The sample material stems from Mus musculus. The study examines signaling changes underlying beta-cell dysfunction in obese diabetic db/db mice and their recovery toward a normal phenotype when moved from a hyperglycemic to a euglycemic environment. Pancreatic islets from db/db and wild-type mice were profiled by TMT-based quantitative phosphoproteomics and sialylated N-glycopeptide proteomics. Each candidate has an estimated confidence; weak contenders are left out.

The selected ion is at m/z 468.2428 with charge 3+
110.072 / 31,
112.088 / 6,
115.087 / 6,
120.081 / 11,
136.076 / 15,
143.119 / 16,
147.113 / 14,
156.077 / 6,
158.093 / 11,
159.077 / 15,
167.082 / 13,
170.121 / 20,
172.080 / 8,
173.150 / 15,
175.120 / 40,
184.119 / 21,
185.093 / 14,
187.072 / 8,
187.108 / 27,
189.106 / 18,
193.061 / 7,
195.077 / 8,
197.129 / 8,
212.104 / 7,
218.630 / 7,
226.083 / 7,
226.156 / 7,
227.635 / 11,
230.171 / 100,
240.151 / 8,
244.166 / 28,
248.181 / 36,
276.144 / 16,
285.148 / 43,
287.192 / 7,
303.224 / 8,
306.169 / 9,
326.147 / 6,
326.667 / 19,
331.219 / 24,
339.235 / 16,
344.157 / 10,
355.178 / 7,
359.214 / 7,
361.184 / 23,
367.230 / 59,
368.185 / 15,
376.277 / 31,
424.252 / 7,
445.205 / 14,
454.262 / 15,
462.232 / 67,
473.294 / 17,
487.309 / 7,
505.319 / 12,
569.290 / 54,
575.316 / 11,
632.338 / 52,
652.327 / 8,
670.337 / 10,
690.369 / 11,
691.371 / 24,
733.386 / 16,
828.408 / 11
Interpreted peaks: none made
Best match: unknown
Observed mass: 1401.707 Da